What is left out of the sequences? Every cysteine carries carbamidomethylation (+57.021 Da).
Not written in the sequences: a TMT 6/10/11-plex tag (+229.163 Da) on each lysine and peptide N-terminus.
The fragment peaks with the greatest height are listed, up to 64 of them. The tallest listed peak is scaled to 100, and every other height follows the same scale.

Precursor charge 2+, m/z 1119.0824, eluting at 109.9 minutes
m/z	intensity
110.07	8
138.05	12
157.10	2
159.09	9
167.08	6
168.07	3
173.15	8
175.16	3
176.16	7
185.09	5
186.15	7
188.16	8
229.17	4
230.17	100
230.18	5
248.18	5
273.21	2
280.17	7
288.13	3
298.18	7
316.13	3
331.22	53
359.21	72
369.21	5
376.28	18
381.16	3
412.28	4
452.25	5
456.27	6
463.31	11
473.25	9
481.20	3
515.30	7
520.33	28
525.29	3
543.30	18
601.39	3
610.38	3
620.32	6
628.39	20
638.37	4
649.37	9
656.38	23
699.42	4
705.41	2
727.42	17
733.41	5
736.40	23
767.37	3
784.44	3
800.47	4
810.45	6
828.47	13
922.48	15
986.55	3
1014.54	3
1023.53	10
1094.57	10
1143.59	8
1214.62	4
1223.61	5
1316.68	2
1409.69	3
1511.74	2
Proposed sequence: EPSLATWEATWSEGSK [0.99]
Modifications: only the fixed ones
Chemical formula: C95[13C]8H155N21[15N]2O32
Calculated mass: 2236.1418 Da
Backbone bonds with an ion: 15 of 15
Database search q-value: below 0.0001
Precursor neutral mass: 2236.150 Da
Residues whose order the peaks leave open: none
Ions assigned: 230.17 (intact tag), 359.21 (b1), 331.22 (a1), 520.33 (y3), 656.38 (b4), 736.40 (y5), 628.39 (a4), 543.30 (b3), 376.28 (y1), 727.42 (b5), 922.48 (y6), 828.47 (b6), 463.31 (y2), 1094.57 (y8), 1023.53 (y7), 649.37 (y4), 159.09 (imm(W)), 1143.59 (b8), 280.17 (int(PSL-H2O)), 515.30 (a3), 298.18 (int(PSL)), 810.45 (b6-H2O), 167.08 (int(PS-H2O)), 456.27 (b2), 185.09 (int(PS)), 1223.61 (y9), 369.21 (int(PSLA)), 699.42 (a5), 1214.62 (b9), 800.47 (a6), 638.37 (b4-H2O), 1409.69 (y10), 316.13 (int(WE)), 986.55 (a7), 525.29 (b3-H2O), 288.13 (int(TW)), 1014.54 (b7), 157.10 (int(PS-CO))

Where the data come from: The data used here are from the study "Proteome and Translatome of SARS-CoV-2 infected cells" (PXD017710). Species sampled: Homo sapiens. Sample details: run type: fraction series; material: cells; fraction: 4. The protein sample was treated with trypsin for digestion. The fragmentation method was HCD, and the measurements were made on Q Exactive HF.